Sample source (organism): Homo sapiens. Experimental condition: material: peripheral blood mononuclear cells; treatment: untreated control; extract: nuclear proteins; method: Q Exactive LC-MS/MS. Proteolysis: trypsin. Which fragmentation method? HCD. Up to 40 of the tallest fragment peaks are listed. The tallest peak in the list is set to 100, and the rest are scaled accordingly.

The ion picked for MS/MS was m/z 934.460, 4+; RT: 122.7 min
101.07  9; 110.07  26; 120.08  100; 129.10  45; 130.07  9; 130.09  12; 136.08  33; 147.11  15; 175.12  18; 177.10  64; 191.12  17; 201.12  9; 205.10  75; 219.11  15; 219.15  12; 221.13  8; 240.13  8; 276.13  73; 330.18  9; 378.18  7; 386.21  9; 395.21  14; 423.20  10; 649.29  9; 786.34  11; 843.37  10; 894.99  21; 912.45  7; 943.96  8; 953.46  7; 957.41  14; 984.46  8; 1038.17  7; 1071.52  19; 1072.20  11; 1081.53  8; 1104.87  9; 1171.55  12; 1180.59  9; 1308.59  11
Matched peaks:
147.11,y1
649.29,y5
786.34,y6
843.37,y7
957.41,y8
1171.55,y10
1308.59,y11
1071.52,y27³⁺
205.10,b2
276.13,b3
423.20,b4
129.10,y1-H2O
130.09,y1-NH3
177.10,a2
395.21,a4
191.12,FA-CO internal
201.12,VT internal
219.11,FA internal
101.07,immonium Q
110.07,immonium H
120.08,immonium F
136.08,immonium Y
Proposed peptide: GFAFVTFDDHDTVDKIVVQKYHTINGHNC[+57.0215]EVK isolated at M+1
ID confidence: good, 90%
Chemical formula: C167H249N45O51S
Bond coverage: 11 of 31
Organism: Homo sapiens
Neutral mass: 3733.811 Da (M+1 peak)